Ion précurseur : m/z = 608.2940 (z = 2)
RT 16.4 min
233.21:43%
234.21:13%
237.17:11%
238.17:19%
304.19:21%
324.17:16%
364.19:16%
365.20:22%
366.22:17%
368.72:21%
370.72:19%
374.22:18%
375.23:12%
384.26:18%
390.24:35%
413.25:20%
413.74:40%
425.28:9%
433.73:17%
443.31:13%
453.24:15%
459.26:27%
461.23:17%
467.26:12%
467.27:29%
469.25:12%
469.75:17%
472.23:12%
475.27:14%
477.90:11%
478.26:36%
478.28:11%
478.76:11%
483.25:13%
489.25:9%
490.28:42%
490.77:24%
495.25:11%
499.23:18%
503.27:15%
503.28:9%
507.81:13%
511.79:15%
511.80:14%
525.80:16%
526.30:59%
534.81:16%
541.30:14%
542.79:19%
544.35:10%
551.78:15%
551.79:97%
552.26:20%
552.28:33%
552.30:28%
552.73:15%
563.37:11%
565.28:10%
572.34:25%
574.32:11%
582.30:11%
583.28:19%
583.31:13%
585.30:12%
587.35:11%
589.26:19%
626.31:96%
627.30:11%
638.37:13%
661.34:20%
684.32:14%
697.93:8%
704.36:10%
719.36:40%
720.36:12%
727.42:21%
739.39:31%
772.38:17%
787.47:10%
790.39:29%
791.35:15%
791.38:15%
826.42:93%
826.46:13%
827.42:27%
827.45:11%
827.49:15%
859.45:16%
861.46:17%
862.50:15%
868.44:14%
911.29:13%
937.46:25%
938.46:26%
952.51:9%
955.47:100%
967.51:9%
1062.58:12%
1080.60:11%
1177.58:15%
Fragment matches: 237.17 is y2 +AF | 374.22 is y3 +H | 489.25 is y4 +D | 626.31 is y5 +H | 739.39 is y6 +L | 826.42 is y7 +S | 413.74 is y7++ | 955.47 is y8 +E | 478.26 is y8++ | 551.79 is y9++ +F | 390.24 is b3 +LFE | 727.42 is b6 +SLH | 490.28 is b8++ +DH | 937.46 is y8-H2O | 459.26 is b4-H2O | 572.34 is b5-H2O | 233.21 is a2 | 627.30 is y5 isotope
Peptide call: LFESLHDHAF
Estimated confidence: confident
Alternatives: n/a
Modified residues: none
Formula: C57H78N14O16
Monoisotopic mass: 1214.5720 Da
Precursor mass error: +1.2 ppm
Share of listed intensity explained: 36%
Backbone bonds with an ion: 8 of 9
Source protein: Dolichol-phosphate mannosyltransferase (DPM1, P14020)
Protein positions: 108-117
Organism: Saccharomyces cerevisiae

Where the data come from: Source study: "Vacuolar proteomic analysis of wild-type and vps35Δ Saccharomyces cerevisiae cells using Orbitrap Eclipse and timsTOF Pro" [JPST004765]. organism=Saccharomyces cerevisiae. Conditions of this sample: strain: BY4741; material: isolated vacuoles; genotype: wild type; time: stationary phase. The protease here was trypsin. Low-resolution MS/MS; allow 0.5 m/z on fragment masses.